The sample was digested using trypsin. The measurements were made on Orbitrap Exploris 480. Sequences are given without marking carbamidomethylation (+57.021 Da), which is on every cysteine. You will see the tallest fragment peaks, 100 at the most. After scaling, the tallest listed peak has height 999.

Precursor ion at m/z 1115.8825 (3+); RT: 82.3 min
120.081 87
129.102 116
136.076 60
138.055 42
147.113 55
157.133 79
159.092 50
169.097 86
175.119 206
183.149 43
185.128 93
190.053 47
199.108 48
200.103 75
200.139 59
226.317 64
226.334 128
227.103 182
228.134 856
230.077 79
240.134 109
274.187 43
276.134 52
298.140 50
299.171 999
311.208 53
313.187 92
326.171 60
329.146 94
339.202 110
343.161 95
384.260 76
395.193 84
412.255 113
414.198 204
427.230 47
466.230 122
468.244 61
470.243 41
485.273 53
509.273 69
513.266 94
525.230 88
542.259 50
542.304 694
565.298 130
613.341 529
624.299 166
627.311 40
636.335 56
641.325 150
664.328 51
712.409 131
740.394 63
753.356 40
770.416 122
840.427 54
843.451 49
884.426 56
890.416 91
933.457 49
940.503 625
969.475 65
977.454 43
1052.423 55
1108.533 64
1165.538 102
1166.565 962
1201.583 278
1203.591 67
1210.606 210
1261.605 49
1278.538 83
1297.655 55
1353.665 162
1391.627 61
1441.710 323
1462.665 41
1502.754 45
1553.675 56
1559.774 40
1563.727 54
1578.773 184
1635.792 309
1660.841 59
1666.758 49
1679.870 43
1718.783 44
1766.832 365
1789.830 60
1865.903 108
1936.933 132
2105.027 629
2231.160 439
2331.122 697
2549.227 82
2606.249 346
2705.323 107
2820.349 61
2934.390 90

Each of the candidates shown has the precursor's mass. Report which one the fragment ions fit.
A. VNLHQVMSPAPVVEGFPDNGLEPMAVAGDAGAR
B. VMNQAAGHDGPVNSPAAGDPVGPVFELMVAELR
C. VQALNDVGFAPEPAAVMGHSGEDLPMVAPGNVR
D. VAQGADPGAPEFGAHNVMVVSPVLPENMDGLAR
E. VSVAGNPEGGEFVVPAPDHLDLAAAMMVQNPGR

It is C, VQALNDVGFAPEPAAVMGHSGEDLPMVAPGNVR. The b and y ion matches total 3 for A, 1 for B, 28 for C, 4 for D and 1 for E.

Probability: 99%
Fragment matches:
  120.081 imm(F)
  157.133 int AL-CO
  169.097 int AP
  175.119 y1
  185.128 int AL
  199.108 int PE-CO
  200.103 int QA
  200.139 a2
  227.103 int PE
  228.134 b2
  230.077 int ND
  240.134 int PAA
  274.187 y2
  276.134 int GFA
  298.140 int APE
  299.171 b3
  313.187 int QAL
  326.171 int DLP
  329.146 int NDV
  339.202 int PAAV
  343.161 int LND
  384.260 a4
  395.193 int APEP
  412.255 b4
  414.198 int ALND
  427.230 int QALN
  466.230 int PEPAA
  470.243 int PAAVM
  509.273 b5-NH3
  542.304 y5
  565.298 int PEPAAV
  613.341 y6
  624.299 b6-NH3
  641.325 b6
  712.409 y7
  740.394 b7
  843.451 y8
  933.457 y18++
  940.503 y9
  1108.533 y22-H2O++
  1201.583 y24++
  1297.655 y12
  1441.710 y14
  1578.773 y15
  1635.792 y16
  1766.832 y17
  1865.903 y18
  1936.933 y19
  2105.027 y21
  2331.122 y23
  2549.227 y25
  2606.249 y26
  2705.323 y27
  2820.349 y28
  2934.390 y29